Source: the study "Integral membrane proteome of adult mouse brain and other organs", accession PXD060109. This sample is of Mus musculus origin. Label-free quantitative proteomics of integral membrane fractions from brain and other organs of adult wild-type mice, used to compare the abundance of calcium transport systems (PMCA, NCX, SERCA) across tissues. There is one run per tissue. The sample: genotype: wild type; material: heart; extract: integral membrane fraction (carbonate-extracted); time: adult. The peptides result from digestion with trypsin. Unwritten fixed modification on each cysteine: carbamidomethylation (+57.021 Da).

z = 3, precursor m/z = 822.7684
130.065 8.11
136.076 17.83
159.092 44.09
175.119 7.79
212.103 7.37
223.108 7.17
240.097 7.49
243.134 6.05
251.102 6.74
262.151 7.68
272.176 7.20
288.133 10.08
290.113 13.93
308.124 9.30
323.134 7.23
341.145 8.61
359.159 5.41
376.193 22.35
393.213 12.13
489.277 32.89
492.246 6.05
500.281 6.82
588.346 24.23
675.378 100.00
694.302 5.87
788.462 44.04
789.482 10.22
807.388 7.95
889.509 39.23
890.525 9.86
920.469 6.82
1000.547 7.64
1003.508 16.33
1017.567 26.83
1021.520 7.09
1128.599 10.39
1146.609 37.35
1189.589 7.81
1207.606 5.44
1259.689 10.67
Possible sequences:
- YSGLASDLLTWIEQTISVLNSR 99%
Molecular formula: C110H176N28O36
Calculated mass: 2465.2802 Da
Mass error: +1.3 ppm
Share of listed intensity explained: 87%
Cleavages seen: 18 of 21
Protein: Spectrin beta chain, erythrocytic (Sptb, P15508)
Location: 307-328
Protein's organism: Mus musculus
Precursor neutral mass: 2465.283 Da
Order taken from the database: Y1-S2, L4-A5, S6-D7
Ion assignments: 175.119: y1 | 262.151: y2 | 376.193: y3 | 489.277: y4 | 588.346: y5 | 675.378: y6 | 788.462: y7 | 889.509: y8 | 1017.567: y9 | 1146.609: y10 | 1259.689: y11 | 251.102: b2 | 308.124: b3 | 492.246: b5 | 694.302: b7 | 807.388: b8 | 920.469: b9 | 1021.520: b10 | 1207.606: b11 | 1000.547: y9-NH3 | 500.281: y9-H2O^2 | 1128.599: y10-H2O | 290.113: b3-H2O | 1003.508: b10-H2O | 1189.589: b11-H2O | 223.108: a2 | 243.134: int IE | 288.133: int TW | 136.076: immonium Y | 159.092: immonium W